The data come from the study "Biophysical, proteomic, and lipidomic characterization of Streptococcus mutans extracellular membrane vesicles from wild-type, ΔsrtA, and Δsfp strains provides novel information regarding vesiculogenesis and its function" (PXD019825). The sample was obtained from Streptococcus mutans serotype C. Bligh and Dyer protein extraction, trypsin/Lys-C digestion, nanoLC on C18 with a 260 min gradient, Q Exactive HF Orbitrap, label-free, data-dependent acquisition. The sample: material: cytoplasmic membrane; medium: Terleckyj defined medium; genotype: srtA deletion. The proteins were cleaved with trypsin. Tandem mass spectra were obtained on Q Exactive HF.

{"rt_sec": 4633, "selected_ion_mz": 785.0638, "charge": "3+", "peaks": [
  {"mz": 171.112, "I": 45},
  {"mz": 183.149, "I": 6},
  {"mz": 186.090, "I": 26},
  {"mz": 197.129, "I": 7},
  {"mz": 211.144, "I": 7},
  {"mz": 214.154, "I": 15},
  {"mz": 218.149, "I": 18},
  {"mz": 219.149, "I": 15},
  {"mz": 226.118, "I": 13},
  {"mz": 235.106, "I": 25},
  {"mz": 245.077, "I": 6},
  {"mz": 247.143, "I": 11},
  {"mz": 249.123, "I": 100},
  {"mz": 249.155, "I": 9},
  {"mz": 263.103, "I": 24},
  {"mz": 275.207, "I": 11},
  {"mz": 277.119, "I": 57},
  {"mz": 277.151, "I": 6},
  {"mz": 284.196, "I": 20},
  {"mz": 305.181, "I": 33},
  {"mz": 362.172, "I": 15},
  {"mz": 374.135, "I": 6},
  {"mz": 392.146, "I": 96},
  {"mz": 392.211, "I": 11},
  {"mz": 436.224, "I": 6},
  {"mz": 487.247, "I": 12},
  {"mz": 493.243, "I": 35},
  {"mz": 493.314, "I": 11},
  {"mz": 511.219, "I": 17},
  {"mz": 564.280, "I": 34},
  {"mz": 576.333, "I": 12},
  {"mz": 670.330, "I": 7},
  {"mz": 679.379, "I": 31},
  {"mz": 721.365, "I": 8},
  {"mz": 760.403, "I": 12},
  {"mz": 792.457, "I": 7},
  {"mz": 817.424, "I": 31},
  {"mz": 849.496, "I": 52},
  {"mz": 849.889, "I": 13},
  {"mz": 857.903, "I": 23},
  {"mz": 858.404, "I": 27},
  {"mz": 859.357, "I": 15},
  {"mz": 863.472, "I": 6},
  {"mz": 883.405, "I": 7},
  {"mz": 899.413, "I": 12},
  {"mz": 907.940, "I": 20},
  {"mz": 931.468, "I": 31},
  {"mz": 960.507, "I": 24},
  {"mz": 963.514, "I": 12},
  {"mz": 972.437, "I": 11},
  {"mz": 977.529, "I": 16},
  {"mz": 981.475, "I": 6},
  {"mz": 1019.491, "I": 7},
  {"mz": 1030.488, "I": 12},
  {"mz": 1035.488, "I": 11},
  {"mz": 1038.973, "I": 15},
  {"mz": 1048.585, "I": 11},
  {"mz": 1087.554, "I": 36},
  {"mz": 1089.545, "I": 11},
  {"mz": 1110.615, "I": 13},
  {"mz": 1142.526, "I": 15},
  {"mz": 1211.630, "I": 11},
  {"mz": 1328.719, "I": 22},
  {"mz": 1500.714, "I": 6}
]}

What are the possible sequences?
VALYYDKSSDYAQGIADAFKK 0.99

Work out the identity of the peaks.
275.21 y2, 493.31 y4, 679.38 y6, 792.46 y7, 849.50 y8, 977.53 y9, 1048.59 y10, 1211.63 y11, 1500.71 y14, 1035.49 y18^2, 171.11 b2, 284.20 b3, 1142.53 b10, 960.51 y9-NH3
Probably co-isolated: FEDFVFNDNHGVNGPVAGMSAK, charge 3, m/z 784.69; its peaks: 218.15 y2, 277.12 b2, 305.18 y3, 392.15 b3, 436.22 y4, 493.24 y5, 564.28 y6, 760.40 y8, 817.42 y9, 931.47 y10, 1087.55 y12